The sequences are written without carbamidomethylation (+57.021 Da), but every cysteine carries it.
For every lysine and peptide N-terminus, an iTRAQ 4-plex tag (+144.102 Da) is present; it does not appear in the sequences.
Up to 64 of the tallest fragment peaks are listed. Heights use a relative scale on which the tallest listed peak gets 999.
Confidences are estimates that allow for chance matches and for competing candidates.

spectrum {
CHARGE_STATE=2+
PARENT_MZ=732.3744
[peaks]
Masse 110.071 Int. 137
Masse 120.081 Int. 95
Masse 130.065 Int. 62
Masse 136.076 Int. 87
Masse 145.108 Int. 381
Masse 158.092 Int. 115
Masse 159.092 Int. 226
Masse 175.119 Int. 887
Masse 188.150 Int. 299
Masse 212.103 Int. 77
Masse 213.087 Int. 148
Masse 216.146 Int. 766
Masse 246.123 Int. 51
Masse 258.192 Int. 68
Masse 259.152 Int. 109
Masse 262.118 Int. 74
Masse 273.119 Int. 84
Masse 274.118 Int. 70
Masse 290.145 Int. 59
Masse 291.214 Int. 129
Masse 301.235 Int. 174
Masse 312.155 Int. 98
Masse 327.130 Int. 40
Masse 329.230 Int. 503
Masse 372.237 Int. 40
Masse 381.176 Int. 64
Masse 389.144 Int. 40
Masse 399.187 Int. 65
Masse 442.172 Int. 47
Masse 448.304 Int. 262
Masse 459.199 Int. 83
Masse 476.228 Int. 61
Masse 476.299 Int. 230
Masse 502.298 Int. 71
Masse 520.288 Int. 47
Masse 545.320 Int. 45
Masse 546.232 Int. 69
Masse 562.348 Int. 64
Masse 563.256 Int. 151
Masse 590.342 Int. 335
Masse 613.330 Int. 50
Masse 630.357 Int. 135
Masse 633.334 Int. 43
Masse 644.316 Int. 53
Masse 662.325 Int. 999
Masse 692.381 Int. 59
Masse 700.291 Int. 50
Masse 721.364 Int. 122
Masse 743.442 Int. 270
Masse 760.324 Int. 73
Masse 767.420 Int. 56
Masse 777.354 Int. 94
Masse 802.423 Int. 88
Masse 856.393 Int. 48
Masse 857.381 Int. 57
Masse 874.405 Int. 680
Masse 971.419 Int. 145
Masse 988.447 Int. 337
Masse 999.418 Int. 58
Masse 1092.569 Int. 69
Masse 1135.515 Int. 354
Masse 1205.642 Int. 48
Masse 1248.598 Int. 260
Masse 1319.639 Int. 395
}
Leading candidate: ALFNPDVSWDR, firm
Precursor error: +1.1 ppm; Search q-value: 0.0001; Observed mass: 1462.734 Da; Order taken from the database: none
Matched peaks:
* 175.12 = y1
* 290.15 = y2
* 476.23 = y3
* 563.26 = y4
* 662.33 = y5
* 777.35 = y6
* 874.41 = y7
* 988.45 = y8
* 1135.52 = y9
* 1248.60 = y10
* 216.15 = b1
* 329.23 = b2
* 476.30 = b3
* 590.34 = b4
* 802.42 = b6
* 158.09 = y1-NH3
* 273.12 = y2-NH3
* 459.20 = y3-NH3
* 546.23 = y4-NH3
* 644.32 = y5-H2O
* 760.32 = y6-NH3
* 856.39 = y7-H2O
* 857.38 = y7-NH3
* 971.42 = y8-NH3
* 188.15 = a1
* 301.24 = a2
* 448.30 = a3
* 562.35 = a4
* 212.10 = internal-NP
* 213.09 = internal-PD
* 246.12 = internal-SW-CO
* 262.12 = internal-FN
* 274.12 = internal-SW
* 312.16 = internal-PDV
* 327.13 = internal-NPD
* 389.14 = internal-SWD
* 399.19 = internal-PDVS
* 700.29 = internal-PDVSWD
* 120.08 = imm F
* 159.09 = imm W
* 145.11 = intact tag

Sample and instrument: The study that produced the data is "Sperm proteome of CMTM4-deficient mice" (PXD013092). The sample material stems from Mus musculus. Sample details: material: sperm; itraq mix: Cmtm4 knockout and wild type. Proteolytic enzyme: trypsin. Measurements were performed with Q Exactive as the instrument.